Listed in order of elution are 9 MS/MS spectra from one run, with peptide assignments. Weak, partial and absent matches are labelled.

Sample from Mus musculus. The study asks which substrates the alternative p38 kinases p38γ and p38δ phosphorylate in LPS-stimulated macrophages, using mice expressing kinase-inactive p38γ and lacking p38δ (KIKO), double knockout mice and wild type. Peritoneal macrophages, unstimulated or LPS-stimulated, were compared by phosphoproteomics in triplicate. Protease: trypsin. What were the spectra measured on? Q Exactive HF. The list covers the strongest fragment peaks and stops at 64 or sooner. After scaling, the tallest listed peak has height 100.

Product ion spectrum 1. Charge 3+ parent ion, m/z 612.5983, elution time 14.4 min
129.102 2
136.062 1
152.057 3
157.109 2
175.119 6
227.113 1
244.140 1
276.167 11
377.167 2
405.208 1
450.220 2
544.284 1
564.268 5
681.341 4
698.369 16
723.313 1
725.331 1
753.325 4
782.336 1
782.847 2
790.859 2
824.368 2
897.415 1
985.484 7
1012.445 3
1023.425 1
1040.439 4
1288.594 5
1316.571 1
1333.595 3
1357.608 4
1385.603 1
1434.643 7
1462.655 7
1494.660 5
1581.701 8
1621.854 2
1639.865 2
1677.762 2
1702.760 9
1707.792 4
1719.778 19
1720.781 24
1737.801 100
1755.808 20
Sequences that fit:
1. RSHS[Phospho]SSEASEHRETR: good, 85%
2. RSHSS[Phospho]SEASEHRETR: speculative, 5%
The doubt is over which residue is modified.
Calculated mass: 1834.7708 Da
Protein match: AHNAK nucleoprotein 2 (Ahnak2, A0A7N9VR94)
Matched peaks, assuming the first:
- 157.109: y1-H2O
- 175.119: y1
- 227.113: b2-NH3
- 244.140: b2
- 276.167: y2
- 377.167: b7-H3PO4++
- 405.208: y3
- 450.220: b4-H3PO4
- 544.284: y4-NH3
- 681.341: y5-NH3
- 698.369: y5
- 753.325: b7-H3PO4
- 824.368: b8-H3PO4
- 897.415: y7-NH3
- 985.484: y8
- 1040.439: b10-H3PO4
- 1288.594: y11
- 1333.595: b12-H3PO4
- 1357.608: y12-H3PO4
- 1462.655: b13-H3PO4
- 1494.660: y13-H3PO4
- 1581.701: y14-H3PO4

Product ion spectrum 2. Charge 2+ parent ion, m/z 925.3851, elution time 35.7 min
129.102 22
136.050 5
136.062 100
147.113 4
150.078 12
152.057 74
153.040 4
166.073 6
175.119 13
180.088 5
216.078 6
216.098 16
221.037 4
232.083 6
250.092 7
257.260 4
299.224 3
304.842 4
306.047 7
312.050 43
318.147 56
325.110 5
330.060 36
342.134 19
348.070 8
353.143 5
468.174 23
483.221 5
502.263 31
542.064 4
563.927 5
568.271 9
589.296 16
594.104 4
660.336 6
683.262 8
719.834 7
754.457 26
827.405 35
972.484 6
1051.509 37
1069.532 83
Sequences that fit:
1. SQGS[Phospho]PEDPPSQASPGSNK: good, 90%
Calculated mass: 1848.7527 Da
Protein match: GEM-interacting protein (Gmip, Q6PGG2)
Matched peaks:
- 129.102: y1-H2O
- 147.113: y1
- 216.098: b2
- 502.263: y5
- 568.271: PPSQAS internal
- 589.296: y6
- 660.336: y7
- 683.262: b7-H3PO4
- 972.484: y10
- 1051.509: y11-H2O
- 1069.532: y11

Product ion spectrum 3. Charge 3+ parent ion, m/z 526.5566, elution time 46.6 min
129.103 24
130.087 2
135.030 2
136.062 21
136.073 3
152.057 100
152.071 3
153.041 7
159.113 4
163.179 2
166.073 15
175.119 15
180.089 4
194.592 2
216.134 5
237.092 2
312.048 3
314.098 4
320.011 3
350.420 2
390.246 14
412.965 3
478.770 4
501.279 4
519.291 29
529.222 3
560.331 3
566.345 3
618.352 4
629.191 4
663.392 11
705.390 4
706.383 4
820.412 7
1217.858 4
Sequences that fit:
1. SKS[Phospho]EDMDSVESKR: good, 95%
Calculated mass: 1576.6440 Da
Protein match: Activating transcription factor 7-interacting protein 1 (Atf7ip, Q7TT18)
Matched peaks:
- 175.119: y1
- 216.134: b2
- 390.246: y3
- 501.279: y4-H2O
- 519.291: y4
- 529.222: b5-H3PO4
- 618.352: y5
- 705.390: y6
- 820.412: y7

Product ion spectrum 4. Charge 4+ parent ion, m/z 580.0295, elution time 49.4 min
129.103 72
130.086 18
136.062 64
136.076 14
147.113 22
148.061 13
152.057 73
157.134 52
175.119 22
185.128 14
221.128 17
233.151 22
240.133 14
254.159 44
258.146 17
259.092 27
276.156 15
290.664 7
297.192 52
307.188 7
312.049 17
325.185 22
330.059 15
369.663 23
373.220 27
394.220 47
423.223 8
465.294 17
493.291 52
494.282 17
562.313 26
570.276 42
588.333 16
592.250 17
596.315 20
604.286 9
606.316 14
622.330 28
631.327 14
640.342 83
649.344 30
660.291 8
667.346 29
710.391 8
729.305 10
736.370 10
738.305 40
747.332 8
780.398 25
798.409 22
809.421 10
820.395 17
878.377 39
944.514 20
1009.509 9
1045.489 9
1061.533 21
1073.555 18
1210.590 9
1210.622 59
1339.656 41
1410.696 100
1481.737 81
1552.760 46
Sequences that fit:
1. RPAS[Phospho]VSSAAAEHEAREPSKEK: good, 95%
Calculated mass: 2316.0860 Da
Protein match: Interferon regulatory factor 2-binding protein 2 (Irf2bp2, E9Q1P8)
Matched peaks:
- 129.103: y1-H2O
- 130.086: y1-NH3
- 147.113: y1
- 254.159: b2
- 258.146: y2-H2O
- 276.156: y2
- 290.664: b6-H3PO4++
- 307.188: b3-H2O
- 394.220: b4-H3PO4
- 493.291: b5-H3PO4
- 588.333: y5
- 660.291: b6-H2O
- 667.346: b7-H3PO4
- 747.332: b7-H2O
- 809.421: b9-H3PO4
- 820.395: y15++
- 944.514: y8
- 1009.509: b11-H3PO4
- 1073.555: y9
- 1210.622: y10
- 1339.656: y11
- 1410.696: y12
- 1481.737: y13
- 1552.760: y14

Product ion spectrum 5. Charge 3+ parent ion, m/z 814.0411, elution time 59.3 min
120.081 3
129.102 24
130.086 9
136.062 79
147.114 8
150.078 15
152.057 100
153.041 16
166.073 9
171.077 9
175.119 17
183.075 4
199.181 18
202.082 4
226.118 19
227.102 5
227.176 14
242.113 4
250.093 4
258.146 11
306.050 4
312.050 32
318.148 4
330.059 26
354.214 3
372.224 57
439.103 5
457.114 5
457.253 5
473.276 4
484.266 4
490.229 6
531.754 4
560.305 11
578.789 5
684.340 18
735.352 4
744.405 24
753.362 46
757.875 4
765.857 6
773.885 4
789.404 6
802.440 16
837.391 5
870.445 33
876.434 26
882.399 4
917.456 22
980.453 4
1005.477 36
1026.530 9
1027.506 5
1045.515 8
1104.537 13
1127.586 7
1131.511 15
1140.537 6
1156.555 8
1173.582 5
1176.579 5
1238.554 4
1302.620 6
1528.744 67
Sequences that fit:
1. AQQRAES[Phospho]PETSAVESTQSTPQK: good, 95%
Calculated mass: 2439.0915 Da
Protein match: Sister chromatid cohesion protein PDS5 homolog B (Pds5b, Q4VA53)
Matched peaks:
- 129.102: y1-H2O
- 130.086: y1-NH3
- 147.114: y1
- 183.075: b2-NH3
- 258.146: y2-NH3
- 354.214: y3-H2O
- 372.224: y3
- 473.276: y4
- 484.266: b4
- 490.229: b9-H3PO4++
- 560.305: y5
- 684.340: b6
- 753.362: b7-H3PO4
- 789.404: y7
- 876.434: y8
- 1005.477: y9
- 1104.537: y10
- 1238.554: b12-H3PO4

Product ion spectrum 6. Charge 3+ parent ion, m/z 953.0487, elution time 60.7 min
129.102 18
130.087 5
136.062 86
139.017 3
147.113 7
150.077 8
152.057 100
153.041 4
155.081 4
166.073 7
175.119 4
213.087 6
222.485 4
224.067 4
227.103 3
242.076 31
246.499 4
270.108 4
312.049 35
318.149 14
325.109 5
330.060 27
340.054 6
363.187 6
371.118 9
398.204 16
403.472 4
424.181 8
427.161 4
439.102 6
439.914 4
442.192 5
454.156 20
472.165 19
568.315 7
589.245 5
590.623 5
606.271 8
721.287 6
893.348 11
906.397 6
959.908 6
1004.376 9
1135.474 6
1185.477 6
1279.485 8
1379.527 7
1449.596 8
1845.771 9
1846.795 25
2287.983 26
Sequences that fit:
1. S[Phospho]GDETPGSEAPGDKAVEEQGDDQDSEK: good, 85%
Calculated mass: 2856.1094 Da
Protein match: Heterogeneous nuclear ribonucleoprotein U-like protein 2 (Hnrnpul2, Q00PI9)
Matched peaks:
- 129.102: y1-H2O
- 130.087: y1-NH3
- 147.113: y1
- 242.076: b3-H3PO4
- 270.108: PGD internal
- 340.054: b3
- 363.187: y3
- 371.118: b4-H3PO4
- 398.204: PGDK internal
- 442.192: PGSEA internal
- 472.165: b5-H3PO4
- 589.245: y5-NH3
- 606.271: y5
- 893.348: y8
- 1004.376: y9-NH3
- 1279.485: y11
- 1449.596: y13
- 1846.795: y17
- 2287.983: y22

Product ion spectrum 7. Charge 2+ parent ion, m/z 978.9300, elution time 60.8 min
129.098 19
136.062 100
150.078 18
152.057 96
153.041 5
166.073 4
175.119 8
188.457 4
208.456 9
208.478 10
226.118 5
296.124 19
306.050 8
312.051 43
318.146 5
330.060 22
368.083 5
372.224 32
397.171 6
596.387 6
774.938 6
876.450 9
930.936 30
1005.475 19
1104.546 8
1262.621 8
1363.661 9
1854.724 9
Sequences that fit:
1. AES[Phospho]PETSAVESTQSTPQK: good, 90%
Calculated mass: 1955.8361 Da
Protein match: Sister chromatid cohesion protein PDS5 homolog B (Pds5b, Q4VA53)
Matched peaks:
- 368.083: b3
- 372.224: y3
- 876.450: y8
- 1005.475: y9
- 1104.546: y10
- 1262.621: y12
- 1363.661: y13

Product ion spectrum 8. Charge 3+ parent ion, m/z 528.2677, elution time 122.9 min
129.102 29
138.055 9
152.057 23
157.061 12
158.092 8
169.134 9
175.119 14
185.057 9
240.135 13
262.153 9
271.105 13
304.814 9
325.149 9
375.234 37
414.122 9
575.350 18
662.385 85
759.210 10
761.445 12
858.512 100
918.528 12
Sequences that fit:
1. SNS[Phospho]VEKPVSSLLSR: fair, 65%
2. S[Phospho]NSVEKPVSSLLSR: speculative, 30%
The doubt is over which residue is modified.
Protein match: Ena/VASP-like protein (Evl, P70429)
Matched peaks, assuming the first:
- 158.092: y1-NH3
- 175.119: y1
- 185.057: b2-NH3
- 262.153: y2
- 271.105: b3-H3PO4
- 375.234: y3
- 575.350: y5
- 662.385: y6
- 761.445: y7
- 858.512: y8

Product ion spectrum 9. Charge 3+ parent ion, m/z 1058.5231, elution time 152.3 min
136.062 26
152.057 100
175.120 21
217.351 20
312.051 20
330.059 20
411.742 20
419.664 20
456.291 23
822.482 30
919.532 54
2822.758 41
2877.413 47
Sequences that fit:
1. LSGINEIPRPFS[Phospho]PPVTSNTS[Phospho]PPPTAPLAR: speculative, 25%
2. LS[Phospho]GINEIPRPFSPPVTSNTS[Phospho]PPPTAPLAR: speculative, 5%
3. LS[Phospho]GINEIPRPFS[Phospho]PPVTSNTSPPPTAPLAR: speculative, 5%
The doubt is over which residue is modified.
Matched peaks, assuming the first:
- 175.120: y1
- 411.742: y8++
- 456.291: y4
- 822.482: y8
- 919.532: y9